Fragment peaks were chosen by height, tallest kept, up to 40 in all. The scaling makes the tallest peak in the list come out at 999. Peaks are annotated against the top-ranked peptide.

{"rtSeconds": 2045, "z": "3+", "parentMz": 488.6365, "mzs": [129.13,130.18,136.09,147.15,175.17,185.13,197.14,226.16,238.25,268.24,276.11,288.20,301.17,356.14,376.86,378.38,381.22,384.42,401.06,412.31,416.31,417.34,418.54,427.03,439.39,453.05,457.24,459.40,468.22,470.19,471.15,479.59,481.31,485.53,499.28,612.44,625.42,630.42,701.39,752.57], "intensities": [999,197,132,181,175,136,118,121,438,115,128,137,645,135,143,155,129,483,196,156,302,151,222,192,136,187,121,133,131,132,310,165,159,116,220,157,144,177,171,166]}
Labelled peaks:
* 129.13 = y1-H2O
* 301.17 = y3
* 499.28 = y5
* 427.03 = b8^2
* 147.15 = y1
* 481.31 = y5-H2O
* 612.44 = y6
* 625.42 = b6
* 356.14 = y7^2 or b3
* 226.16 = b2-NH3
* 457.24 = b4
ID: KNITPAKVIPTPGK
Match confidence: very strong
Bond coverage: 6 of 13; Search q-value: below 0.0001; Protein match: Nucleolin (Ncl, P09405); Location: 96-109; Precursor neutral mass: 1462.888 Da; Order taken from the database: K1-T4, P5-A6, K7-V8, P10-T11, P12-G13

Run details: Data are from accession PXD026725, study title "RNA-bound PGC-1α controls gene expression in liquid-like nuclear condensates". The sample material stems from Mus musculus. The study asks how the C-terminal domain of the transcriptional coactivator PGC-1α binds RNA and assembles protein complexes in muscle cells. Recombinant His-tagged PGC-1α CTD was used to pull down interacting proteins from C2C12 myotube nuclear extracts, with or without RNase treatment, against no-bait controls; TMT proteomics was also performed. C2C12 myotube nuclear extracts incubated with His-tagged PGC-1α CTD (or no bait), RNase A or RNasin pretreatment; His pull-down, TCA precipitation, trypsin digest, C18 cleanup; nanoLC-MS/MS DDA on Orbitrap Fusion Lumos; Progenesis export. The sample was digested using trypsin. Low-resolution MS/MS; allow 0.5 m/z on fragment masses.